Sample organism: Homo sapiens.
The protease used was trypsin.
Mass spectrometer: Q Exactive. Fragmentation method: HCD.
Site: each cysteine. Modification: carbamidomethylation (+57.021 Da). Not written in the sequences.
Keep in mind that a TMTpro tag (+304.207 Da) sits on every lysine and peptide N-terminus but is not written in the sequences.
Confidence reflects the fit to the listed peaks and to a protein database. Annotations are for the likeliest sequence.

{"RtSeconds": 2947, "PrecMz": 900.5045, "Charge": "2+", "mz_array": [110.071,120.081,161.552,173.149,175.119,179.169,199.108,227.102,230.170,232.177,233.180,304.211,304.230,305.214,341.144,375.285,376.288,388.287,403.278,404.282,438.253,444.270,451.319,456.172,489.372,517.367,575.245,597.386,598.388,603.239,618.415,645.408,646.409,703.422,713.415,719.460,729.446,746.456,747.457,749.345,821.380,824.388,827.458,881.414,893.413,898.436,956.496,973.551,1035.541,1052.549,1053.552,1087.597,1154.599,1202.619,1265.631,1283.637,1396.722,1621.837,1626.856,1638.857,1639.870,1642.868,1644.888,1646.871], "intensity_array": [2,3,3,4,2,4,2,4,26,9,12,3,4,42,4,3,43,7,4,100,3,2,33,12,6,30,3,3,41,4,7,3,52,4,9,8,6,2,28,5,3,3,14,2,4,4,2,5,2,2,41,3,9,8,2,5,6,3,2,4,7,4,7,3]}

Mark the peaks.
y1 +K = 451.32; y2 +F = 598.39; y3 +D = 713.42; y4 +N = 827.46; y5 +E = 956.50; y6 +P = 1053.55; y7 +T = 1154.60; y8 +E = 1283.64; y9 +I = 1396.72; b1 +V = 404.28; b2 +I = 517.37; b3 +E = 646.41; b4 +T = 747.46; b6 +PE = 973.55; b7 +N = 1087.60; b8 +D = 1202.62; y6-18 = 1035.54; y8-18 = 1265.63; b4-18 = 729.45; a1 = 376.29; a2 = 489.37; a3 = 618.42; a4 = 719.46; internal TP = 199.11; internal PE = 227.10; internal PEN = 341.14; internal PEND = 456.17; internal PENDF = 603.24; immonium F = 120.08; intact tag = 305.21

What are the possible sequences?
VIETPENDFK - almost certain

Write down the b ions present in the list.
b1, b2, b3, b4, b6, b7 and b8.

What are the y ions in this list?
y1, y2, y3, y4, y5, y6, y7, y8 and y9.

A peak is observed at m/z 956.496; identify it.
The identity of the m/z 956.496 peak is y5: the last 5 residues (ENDFK), charge 1+.